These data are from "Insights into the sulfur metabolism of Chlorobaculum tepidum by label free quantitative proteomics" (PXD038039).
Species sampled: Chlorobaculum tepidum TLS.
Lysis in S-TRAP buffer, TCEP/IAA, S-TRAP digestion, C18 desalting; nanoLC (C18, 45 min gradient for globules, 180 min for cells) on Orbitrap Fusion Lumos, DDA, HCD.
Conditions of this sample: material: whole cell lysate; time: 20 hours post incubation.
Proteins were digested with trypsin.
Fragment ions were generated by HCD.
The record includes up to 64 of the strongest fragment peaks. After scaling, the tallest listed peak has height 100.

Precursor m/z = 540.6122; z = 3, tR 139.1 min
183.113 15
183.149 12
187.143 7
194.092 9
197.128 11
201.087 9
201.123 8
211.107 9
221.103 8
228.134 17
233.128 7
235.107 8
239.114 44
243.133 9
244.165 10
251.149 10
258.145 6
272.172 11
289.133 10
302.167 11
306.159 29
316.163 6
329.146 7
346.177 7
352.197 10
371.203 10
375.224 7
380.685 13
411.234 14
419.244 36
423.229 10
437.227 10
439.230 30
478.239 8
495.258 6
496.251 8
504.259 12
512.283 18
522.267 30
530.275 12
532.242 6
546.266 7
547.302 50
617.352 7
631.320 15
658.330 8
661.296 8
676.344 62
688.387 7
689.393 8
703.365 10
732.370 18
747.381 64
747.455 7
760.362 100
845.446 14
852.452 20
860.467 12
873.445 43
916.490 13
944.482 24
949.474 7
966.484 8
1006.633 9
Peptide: VDRPYELAEQLMR - 99%
Modifications: none
Chemical formula: C70H114N20O22S
Calculated monoisotopic mass: 1618.8137 Da
Precursor mass error: +0.6 ppm
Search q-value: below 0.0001
From protein: L,D-TPase catalytic domain-containing protein (CT1862, Q8KBC7)
Residues: 484-496
Neutral mass: 1618.815 Da
Residues the ladder does not order: V1-D2, P4-Y5, M12-R13
Ions assigned:
306.159	y2
419.244	y3
547.302	y4
676.344	y5
747.381	y6
860.467	y7
495.258	y8²⁺
703.365	y11²⁺
371.203	b3
631.320	b5
316.163	b5²⁺
760.362	b6
380.685	b6²⁺
873.445	b7
437.227	b7²⁺
944.482	b8
289.133	y2-NH3
530.275	y4-NH3
658.330	y5-H2O
732.370	a6
845.446	a7
916.490	a8
201.087	internal-AE
243.133	internal-EL
329.146	internal-AEQ
546.266	internal-RPYE